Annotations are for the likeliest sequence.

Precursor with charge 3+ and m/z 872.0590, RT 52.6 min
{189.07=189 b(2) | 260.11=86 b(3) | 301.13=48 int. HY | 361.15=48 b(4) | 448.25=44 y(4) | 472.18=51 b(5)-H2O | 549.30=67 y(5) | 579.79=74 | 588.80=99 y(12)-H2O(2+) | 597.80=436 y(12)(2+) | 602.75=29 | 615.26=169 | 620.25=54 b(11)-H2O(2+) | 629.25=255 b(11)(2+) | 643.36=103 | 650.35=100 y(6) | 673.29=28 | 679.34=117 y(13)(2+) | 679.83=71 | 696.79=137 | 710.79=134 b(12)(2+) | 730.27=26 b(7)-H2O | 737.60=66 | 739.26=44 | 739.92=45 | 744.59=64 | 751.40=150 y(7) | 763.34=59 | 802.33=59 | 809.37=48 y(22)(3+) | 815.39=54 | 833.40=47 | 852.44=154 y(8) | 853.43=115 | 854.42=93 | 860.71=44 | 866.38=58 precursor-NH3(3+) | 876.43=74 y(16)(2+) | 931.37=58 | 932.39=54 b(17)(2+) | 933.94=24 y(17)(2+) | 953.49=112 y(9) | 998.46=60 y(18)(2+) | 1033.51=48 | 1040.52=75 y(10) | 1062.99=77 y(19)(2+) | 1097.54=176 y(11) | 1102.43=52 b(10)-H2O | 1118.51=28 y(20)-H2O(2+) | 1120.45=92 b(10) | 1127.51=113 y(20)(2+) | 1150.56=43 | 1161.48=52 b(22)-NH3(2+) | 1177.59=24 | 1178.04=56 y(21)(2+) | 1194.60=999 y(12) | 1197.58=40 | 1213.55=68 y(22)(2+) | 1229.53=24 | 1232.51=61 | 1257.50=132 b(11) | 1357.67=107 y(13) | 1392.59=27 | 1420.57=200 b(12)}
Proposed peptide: GMATEEEDKEHYPGSTTTTTATTR 0.99
Precursor mass error: +2.0 ppm
Share of listed intensity explained: 74%
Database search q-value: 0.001
Precursor neutral mass: 2613.155 Da
Order not shown by the fragments: G1-M2, K9-E10, A21-R24

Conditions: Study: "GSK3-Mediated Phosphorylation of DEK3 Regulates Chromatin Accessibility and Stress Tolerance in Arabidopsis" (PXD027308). The specimen is from Arabidopsis thaliana. Digestion was done with trypsin. MS instrument: Q Exactive | fragmentation: HCD.